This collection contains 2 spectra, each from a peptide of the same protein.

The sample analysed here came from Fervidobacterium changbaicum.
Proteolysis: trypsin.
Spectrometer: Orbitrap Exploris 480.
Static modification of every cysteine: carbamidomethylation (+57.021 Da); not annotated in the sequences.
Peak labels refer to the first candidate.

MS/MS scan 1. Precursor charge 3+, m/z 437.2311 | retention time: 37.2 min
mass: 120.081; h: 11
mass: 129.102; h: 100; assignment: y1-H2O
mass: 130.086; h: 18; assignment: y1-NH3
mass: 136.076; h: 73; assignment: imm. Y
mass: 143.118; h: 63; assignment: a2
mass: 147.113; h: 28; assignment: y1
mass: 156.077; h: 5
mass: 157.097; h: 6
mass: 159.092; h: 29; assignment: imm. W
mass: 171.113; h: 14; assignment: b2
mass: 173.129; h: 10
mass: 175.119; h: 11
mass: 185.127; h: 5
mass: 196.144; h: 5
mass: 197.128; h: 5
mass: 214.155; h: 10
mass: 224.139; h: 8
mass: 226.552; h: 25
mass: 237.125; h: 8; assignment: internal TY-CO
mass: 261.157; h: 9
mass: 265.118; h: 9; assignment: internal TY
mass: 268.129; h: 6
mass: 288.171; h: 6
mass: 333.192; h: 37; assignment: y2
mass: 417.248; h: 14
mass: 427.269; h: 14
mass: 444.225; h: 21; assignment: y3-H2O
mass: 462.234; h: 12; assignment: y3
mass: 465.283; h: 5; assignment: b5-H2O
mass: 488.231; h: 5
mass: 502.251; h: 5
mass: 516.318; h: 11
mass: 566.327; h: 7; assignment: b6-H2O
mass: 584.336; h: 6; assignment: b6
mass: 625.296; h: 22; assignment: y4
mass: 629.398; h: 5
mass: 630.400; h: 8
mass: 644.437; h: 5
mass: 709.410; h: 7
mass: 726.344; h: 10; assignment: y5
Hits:
* GLKPSTTYEWK, 99%

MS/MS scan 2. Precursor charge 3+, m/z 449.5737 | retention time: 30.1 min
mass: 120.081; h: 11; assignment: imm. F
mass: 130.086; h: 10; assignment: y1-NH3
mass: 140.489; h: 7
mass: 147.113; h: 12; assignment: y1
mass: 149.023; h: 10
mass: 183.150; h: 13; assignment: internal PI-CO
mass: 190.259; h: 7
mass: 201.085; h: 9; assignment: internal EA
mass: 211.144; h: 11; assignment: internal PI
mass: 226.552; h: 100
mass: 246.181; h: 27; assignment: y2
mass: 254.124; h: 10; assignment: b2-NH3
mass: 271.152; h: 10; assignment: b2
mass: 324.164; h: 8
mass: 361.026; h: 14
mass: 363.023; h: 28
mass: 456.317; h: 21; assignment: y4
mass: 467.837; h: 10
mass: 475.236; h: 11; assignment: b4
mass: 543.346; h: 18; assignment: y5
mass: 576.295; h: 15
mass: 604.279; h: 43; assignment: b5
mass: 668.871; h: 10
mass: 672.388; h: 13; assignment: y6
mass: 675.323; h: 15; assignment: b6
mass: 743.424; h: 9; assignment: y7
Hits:
* NRFGEAESPIVK, 99%

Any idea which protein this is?
Fibronectin type-III domain-containing protein (CBS1_06750, A0ABX5QSF4).

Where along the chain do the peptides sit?
GLKPSTTYEWK (253-263), NRFGEAESPIVK (538-549).

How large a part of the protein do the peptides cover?
They cover 2% of the protein, 23 of its 1133 residues.